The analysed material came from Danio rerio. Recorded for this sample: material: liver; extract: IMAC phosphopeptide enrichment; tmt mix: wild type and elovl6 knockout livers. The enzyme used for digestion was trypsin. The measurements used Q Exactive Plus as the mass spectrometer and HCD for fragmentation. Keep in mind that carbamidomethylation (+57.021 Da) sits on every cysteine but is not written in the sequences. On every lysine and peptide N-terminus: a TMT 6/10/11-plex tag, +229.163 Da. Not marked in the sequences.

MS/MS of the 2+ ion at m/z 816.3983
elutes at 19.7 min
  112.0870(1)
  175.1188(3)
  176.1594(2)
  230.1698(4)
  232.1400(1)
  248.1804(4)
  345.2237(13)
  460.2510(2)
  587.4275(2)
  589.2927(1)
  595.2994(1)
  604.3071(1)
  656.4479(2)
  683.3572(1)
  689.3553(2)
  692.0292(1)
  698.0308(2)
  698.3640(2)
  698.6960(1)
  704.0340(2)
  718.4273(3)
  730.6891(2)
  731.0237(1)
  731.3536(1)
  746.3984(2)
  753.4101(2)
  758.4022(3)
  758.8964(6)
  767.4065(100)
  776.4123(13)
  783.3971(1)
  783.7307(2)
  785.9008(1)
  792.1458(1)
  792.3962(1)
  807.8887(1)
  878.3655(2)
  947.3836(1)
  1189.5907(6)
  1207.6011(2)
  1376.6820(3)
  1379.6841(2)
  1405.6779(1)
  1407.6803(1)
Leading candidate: KS[+79.9663]CEEDIGR (0.99)
Modified residues: phosphorylation on S2 | Elemental formula: C58[13C]8H113N16[15N]2O25PS | Theoretical neutral mass: 1630.7792 Da | Precursor error: +1.8 ppm | Order taken from the database: C3-E4
Assigned peaks: parent-H3PO4++ = 767.41, y3+ = 345.22, b6-H3PO4+ = 1189.59, cleaved tag = 230.17, y1+ = 175.12, y4+ = 460.25, b1+ = 587.43, b2-H3PO4+ = 656.45, y7+ = 878.37, y2+ = 232.14, y8-H3PO4+ = 947.38, b6-H3PO4++ = 595.30, imm R-NH3 = 112.09, y5+ = 589.29, parent-NH3++ = 807.89